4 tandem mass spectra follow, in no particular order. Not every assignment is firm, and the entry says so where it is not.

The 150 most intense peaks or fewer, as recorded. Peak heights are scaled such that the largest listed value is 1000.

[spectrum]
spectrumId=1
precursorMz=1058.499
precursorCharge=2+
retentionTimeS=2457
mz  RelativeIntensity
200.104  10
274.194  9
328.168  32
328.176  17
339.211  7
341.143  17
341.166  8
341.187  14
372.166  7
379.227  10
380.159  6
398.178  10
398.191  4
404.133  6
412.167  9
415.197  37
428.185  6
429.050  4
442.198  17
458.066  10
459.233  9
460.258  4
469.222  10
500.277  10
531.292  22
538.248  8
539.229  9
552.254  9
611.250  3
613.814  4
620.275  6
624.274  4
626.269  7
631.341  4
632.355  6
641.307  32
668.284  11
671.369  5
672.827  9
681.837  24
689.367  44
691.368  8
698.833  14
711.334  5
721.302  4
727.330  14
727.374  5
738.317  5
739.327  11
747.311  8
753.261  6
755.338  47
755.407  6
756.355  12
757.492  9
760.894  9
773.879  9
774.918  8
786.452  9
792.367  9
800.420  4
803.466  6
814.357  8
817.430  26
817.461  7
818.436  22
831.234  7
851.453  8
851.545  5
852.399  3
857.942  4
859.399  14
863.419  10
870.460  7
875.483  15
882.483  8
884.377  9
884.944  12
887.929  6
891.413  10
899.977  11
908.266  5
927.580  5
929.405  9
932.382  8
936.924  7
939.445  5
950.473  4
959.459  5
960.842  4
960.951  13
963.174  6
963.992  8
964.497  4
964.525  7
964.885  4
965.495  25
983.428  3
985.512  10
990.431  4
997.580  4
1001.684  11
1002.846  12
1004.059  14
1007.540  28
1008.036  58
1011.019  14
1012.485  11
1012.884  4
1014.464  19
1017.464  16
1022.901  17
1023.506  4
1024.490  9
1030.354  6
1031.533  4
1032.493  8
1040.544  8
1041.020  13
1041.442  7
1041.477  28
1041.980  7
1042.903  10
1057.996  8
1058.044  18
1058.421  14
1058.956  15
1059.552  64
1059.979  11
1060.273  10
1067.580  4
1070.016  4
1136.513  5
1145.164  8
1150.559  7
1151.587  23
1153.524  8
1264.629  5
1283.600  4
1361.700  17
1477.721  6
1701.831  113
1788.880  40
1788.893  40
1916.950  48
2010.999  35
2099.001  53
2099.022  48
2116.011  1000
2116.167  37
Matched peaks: 274.19 y2, 460.26 y4, 531.29 y5, 632.36 y6, 689.37 y7, 817.43 y8, 1150.56 y10, 1264.63 y11, 1361.70 y12, 1701.83 y15, 1788.88 y16, 1916.95 y17, 200.10 b2, 328.17 b3, 415.20 b4, 641.31 b6, 755.34 b7, 852.40 b8, 671.37 y7-H2O, 672.83 y12-NH3++, 1014.46 y18-NH3++, 398.18 b4-NH3, 624.27 b6-NH3, 738.32 b7-NH3, 2116.01 precursor, 818.44 y8 isotope
Call: AQQSPENPNWFQGTADAVR (prob. 90%)
Theoretical neutral mass: 2114.9770 Da
Backbone bonds with an ion: 13 of 18
Observed mass: 2114.983 Da

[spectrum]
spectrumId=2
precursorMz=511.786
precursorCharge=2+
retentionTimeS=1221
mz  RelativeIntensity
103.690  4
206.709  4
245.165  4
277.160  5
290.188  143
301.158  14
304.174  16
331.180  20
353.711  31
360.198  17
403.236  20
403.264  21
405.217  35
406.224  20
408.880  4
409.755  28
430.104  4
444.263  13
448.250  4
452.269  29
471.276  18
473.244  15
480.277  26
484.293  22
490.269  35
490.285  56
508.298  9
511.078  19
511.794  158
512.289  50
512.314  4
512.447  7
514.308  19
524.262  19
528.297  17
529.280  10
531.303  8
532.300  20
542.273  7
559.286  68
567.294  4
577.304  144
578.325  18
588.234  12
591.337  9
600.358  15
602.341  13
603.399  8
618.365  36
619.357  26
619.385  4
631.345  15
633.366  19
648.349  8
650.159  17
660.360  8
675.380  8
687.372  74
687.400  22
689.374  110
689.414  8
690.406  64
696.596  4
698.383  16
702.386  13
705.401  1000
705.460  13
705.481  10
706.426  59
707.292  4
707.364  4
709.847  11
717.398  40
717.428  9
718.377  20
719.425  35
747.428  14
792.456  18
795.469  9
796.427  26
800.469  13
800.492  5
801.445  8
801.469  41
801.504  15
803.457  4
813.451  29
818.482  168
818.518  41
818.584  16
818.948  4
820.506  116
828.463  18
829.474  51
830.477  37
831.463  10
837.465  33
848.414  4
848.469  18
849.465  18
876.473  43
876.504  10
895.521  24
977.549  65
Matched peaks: 618.37 y5, 705.40 y6, 818.48 y7, 405.22 b3, 648.35 b5, 747.43 b6, 876.47 b7, 514.31 y4-NH3, 600.36 y5-H2O, 687.40 y6-H2O, 800.47 y7-H2O, 801.47 y7-NH3, 290.19 a2, 719.43 a6, 848.47 a7, 511.79 precursor++, 331.18 int(SSR), 444.26 int(LSSR), 406.22 b3 isotope
Call: (cam)-FLSSRVEK (prob. 85%)
Theoretical neutral mass: 1021.5556 Da
Backbone bonds with an ion: 6 of 7
Observed mass: 1021.557 Da

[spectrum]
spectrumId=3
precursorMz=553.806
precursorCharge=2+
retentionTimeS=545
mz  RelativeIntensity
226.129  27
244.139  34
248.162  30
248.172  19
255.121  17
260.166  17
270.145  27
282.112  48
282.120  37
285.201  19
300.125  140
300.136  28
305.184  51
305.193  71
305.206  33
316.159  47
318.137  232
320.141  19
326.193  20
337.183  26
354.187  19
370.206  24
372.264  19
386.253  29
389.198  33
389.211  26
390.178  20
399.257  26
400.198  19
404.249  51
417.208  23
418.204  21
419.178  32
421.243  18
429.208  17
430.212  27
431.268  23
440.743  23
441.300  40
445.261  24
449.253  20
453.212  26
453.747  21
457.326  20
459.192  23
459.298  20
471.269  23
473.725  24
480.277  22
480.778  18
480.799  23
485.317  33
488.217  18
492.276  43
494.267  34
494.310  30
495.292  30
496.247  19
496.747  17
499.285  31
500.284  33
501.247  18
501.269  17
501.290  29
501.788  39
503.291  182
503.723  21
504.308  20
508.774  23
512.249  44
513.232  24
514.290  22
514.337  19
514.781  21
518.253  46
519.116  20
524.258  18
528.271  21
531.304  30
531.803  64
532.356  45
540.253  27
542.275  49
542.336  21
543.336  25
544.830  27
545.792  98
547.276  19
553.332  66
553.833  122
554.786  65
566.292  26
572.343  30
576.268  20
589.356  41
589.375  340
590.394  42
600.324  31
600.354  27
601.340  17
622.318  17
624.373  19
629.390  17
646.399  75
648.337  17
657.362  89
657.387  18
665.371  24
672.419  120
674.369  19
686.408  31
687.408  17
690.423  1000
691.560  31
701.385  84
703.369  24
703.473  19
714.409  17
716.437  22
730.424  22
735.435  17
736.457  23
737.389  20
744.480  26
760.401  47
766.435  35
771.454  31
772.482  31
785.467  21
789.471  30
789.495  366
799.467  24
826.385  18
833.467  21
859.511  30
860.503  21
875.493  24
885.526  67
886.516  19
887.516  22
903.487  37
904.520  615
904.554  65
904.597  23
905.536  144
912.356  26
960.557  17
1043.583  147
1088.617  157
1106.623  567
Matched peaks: no assignments
Call: no reliable match
Observed mass: 1105.597 Da

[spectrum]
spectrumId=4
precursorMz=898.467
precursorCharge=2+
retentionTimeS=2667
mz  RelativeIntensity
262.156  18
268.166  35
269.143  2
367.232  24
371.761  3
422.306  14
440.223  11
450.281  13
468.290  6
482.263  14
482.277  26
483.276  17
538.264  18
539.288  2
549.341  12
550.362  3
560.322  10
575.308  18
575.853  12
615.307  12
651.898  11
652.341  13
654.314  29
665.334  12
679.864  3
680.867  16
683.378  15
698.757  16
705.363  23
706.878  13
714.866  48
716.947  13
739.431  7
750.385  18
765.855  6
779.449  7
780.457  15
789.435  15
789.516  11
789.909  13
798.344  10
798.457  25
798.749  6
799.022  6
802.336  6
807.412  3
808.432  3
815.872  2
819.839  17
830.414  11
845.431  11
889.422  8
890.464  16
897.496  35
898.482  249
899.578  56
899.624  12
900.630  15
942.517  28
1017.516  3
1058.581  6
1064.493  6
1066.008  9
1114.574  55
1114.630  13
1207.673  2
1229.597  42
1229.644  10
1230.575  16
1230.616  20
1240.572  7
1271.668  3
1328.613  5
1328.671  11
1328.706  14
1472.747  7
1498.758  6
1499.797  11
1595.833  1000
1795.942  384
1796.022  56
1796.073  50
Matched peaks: 262.16 y2, 538.26 y4, 779.45 y6, 942.52 y7, 1114.57 y9, 1229.60 y10, 615.31 y10++, 1328.67 y11, 1498.76 y13, 1595.83 y14, 468.29 b5, 1017.52 b10, 705.36 y12-H2O++, 789.91 y14-NH3++, 450.28 b5-H2O, 549.34 b6-H2O, 898.48 precursor++, 1795.94 precursor, 539.29 int(PAVVDG)
Call: TVPAVVDGDYKIFESR (prob. 90%)
Theoretical neutral mass: 1794.9152 Da
Backbone bonds with an ion: 9 of 15
Protein match: Glutathione S-transferase F9 (GSTF9, O80852)
Residues: 52-67
Observed mass: 1794.919 Da

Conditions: The sample was sourced from Arabidopsis thaliana. The study seeks proteins that interact with the kinase BSK1 in Arabidopsis. Experimental condition: material: seedlings; time: 10 days; extract: anti-GFP immunoprecipitation. Protein digestion was performed with trypsin. The instrument was timsTOF Pro, and the fragmentation method was CID.